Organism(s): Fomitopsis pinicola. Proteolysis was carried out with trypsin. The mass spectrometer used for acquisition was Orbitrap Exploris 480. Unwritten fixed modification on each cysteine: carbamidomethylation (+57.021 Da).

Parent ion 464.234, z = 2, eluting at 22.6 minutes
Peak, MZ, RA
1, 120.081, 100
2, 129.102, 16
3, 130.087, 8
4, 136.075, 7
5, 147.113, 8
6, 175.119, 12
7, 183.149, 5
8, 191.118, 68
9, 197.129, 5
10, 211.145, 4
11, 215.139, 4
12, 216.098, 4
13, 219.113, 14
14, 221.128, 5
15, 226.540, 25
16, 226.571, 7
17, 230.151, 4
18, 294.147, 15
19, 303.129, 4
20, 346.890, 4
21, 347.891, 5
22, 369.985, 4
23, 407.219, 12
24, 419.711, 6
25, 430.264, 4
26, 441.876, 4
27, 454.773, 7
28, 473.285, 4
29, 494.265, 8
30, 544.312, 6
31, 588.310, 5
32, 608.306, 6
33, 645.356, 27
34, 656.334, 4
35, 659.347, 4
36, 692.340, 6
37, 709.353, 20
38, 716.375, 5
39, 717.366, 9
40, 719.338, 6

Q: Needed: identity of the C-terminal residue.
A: Lysine, symbol K.

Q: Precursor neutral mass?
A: Take the m/z, subtract 1.00728, multiply what remains by 2, and you get 926.453 Da.

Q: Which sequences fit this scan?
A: AFTNSLM[Oxidation]K 0.99

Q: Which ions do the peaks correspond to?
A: 147.113 y1 | 294.147 y2 | 494.265 y4 | 608.306 y5 | 709.353 y6 | 219.113 b2 | 129.102 y1-H2O | 130.087 y1-NH3 | 230.151 y2-CH4SO | 430.264 y4-CH4SO | 544.312 y5-CH4SO | 645.356 y6-CH4SO | 419.711 y7-H2O^2 | 191.118 a2 | 216.098 int. TN | 303.129 int. TNS | 120.081 F immonium

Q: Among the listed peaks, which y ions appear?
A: y1, y2, y4, y5 and y6.

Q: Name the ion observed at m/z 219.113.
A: m/z 219.113 is b2: the first 2 residues (AF), charge 1+.

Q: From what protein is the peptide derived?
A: NAD(P)-binding protein (DAEQUDRAFT_670417, A0A165Q3U3, Daedalea quercina), residues 180 to 187; the same sequence is also encoded elsewhere (other genes: 1).

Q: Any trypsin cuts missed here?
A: None.